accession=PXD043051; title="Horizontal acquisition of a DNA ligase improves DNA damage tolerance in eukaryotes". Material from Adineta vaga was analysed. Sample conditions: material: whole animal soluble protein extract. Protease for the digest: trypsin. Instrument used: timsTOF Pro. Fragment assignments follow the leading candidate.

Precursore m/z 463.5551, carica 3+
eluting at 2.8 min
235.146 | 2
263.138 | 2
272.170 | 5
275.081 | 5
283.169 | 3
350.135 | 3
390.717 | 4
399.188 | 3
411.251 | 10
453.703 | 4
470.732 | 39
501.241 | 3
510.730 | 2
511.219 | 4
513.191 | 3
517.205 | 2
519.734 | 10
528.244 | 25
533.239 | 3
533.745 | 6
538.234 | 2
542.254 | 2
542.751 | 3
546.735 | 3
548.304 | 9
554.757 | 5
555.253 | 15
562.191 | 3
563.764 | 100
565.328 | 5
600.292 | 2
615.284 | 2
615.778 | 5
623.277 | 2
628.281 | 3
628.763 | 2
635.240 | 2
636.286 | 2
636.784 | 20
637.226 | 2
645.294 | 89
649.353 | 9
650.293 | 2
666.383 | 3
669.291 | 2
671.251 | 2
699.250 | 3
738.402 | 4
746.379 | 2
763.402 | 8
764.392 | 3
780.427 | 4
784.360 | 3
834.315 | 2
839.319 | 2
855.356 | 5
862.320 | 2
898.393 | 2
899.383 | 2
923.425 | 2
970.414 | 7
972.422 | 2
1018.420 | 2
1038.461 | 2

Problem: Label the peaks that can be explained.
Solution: 272.170 (y2), 565.328 (y4), 283.169 (y4++), 666.383 (y5), 780.427 (y6), 390.717 (y6++), 470.732 (y7++), 528.244 (y8++), 563.764 (y9++), 645.294 (y10++), 263.138 (b2), 411.251 (y3-NH3), 548.304 (y4-NH3), 649.353 (y5-NH3), 763.402 (y6-NH3), 923.425 (y7-NH3), 1038.461 (y8-NH3), 519.734 (y8-NH3++), 554.757 (y9-H2O++), 555.253 (y9-NH3++), 636.286 (y10-H2O++), 636.784 (y10-NH3++), 235.146 (a2), 275.081 (internal C(cam)N), 350.135 (internal YAD), 513.191 (internal C(cam)NTH)

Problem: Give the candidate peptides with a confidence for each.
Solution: VYADC(cam)NTHRPR, probability 0.99

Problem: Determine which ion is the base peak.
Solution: m/z 563.764 represents y9++, namely the last 9 residues (ADCNTHRPR), charge 2+.

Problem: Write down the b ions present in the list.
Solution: b2.

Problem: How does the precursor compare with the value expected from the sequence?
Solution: Compared with the calculated m/z (463.5544), the error amounts to +1.4 ppm.

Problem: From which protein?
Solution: non-specific serine/threonine protein kinase (EDS130_LOCUS15796, A0A814I5R6, Adineta ricciae), residues 73 to 83; it is shared, with other genes numbering 10.